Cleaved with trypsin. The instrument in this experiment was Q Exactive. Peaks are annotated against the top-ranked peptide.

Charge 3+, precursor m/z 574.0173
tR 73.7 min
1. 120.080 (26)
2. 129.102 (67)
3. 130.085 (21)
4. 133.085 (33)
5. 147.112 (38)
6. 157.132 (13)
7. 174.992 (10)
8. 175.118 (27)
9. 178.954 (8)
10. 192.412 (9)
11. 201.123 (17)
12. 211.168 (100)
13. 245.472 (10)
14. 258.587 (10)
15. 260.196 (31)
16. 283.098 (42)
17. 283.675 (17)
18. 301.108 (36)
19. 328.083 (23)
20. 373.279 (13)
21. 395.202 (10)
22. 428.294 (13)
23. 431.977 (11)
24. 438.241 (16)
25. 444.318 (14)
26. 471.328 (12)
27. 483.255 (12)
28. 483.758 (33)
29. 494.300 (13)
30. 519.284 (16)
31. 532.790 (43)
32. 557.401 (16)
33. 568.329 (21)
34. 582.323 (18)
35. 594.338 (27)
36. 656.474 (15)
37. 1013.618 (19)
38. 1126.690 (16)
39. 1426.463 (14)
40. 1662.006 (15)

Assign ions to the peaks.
[(147.112, "y1 +K"), (260.196, "y2 +L"), (373.279, "y3 +L"), (444.318, "y4 +A"), (557.401, "y5 +L"), (656.474, "y6 +V"), (1013.618, "y9 +EEV"), (1126.690, "y10 +L"), (594.338, "b6"), (483.255, "b9^2 +LEE"), (532.790, "b10^2 +V"), (582.323, "b11^2 +V"), (129.102, "y1-H2O"), (130.085, "y1-NH3"), (395.202, "internal LSGH")]

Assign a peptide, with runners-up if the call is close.
KALSGHLEEVVLALLK (prob. 99%)

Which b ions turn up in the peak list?
b6, b9, b10 and b11.

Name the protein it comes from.
Annexin (A0A8C0Q5K3), residues 120 to 135; the same sequence is also encoded elsewhere (other genes: 1).

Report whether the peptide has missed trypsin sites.
The chain stayed uncut after K1, which makes 1.